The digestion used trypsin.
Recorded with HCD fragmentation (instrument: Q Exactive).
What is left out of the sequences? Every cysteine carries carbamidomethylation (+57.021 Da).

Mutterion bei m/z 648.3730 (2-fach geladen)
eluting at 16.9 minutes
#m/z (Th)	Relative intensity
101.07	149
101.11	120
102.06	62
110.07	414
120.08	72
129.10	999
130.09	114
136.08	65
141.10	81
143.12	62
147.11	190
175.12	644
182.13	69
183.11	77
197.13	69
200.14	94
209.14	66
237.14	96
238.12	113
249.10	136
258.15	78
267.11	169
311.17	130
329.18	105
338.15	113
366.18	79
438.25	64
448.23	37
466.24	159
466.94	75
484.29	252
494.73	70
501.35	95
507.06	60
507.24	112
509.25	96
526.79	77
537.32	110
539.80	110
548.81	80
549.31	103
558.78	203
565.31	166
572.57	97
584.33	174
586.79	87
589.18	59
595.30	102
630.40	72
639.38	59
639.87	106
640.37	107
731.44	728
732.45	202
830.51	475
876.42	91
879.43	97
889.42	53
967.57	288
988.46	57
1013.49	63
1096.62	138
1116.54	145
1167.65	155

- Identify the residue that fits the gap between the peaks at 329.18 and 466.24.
  Subtraction gives 137.06, which matches the residue mass of histidine (H) (137.06).

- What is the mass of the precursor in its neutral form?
  The value is 1294.731 Da, the product of (m/z − 1.00728) and 2.

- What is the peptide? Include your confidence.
  KAEHVTEVVKR (confident)

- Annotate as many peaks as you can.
  175.12 = y1 | 501.35 = y4 | 630.40 = y5 | 731.44 = y6 | 830.51 = y7 | 967.57 = y8 | 484.29 = y8 2+ | 1096.62 = y9 | 548.81 = y9 2+ | 1167.65 = y10 | 584.33 = y10 2+ | 200.14 = b2 | 329.18 = b3 | 466.24 = b4 | 565.31 = b5 | 539.80 = y9-H2O 2+ | 182.13 = b2-H2O | 183.11 = b2-NH3 | 311.17 = b3-H2O | 448.23 = b4-H2O | 101.11 = a1 | 438.25 = a4 | 537.32 = a5 | 639.87 = precursor-NH3 2+ | 209.14 = HV-CO internal | 237.14 = HV internal | 249.10 = EH-H2O internal | 267.11 = EH internal | 338.15 = AEH internal | 102.06 = E immonium | 110.07 = H immonium | 640.37 = precursor-NH3 2+ M+1

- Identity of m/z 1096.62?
  Identity of m/z 1096.62: y9 - the last 9 residues (EHVTEVVKR), charge 1+.

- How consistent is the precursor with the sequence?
  By calculation the m/z is 648.3751, which means an error of -3.3 ppm.